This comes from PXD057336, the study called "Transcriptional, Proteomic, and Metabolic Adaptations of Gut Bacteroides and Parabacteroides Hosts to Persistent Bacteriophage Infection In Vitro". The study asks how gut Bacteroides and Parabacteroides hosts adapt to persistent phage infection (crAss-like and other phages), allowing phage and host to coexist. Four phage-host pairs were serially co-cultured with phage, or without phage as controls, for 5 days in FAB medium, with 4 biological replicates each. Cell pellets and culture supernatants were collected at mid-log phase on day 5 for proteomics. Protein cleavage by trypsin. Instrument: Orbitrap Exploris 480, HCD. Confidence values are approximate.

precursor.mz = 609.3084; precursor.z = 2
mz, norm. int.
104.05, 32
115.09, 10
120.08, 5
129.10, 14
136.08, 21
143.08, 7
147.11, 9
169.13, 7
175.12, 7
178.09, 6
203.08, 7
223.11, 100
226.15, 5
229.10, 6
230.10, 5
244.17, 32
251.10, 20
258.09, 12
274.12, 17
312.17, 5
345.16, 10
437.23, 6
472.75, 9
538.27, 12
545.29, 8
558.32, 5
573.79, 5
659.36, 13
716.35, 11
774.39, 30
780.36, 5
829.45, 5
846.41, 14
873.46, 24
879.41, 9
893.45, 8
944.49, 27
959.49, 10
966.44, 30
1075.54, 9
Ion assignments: 175.12 y1+ +R, 558.32 y4+ +HVF, 659.36 y5+ +T, 774.39 y6+ +D, 873.46 y7+ +V, 437.23 y7++, 944.49 y8+ +A, 472.75 y8++, 1075.54 y9+ +M, 538.27 y9++, 573.79 y10++ +A, 143.08 b2+ +AA, 274.12 b3+ +M, 345.16 b4+ +A, 115.09 a2+, 104.05 M immonium, 120.08 F immonium
Top candidate: AAMAVDTHVFR, 0.99
Molecular formula: C53H84N16O15S
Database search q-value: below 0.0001
Measured neutral mass: 1216.602 Da
Order taken from the database: H8-F10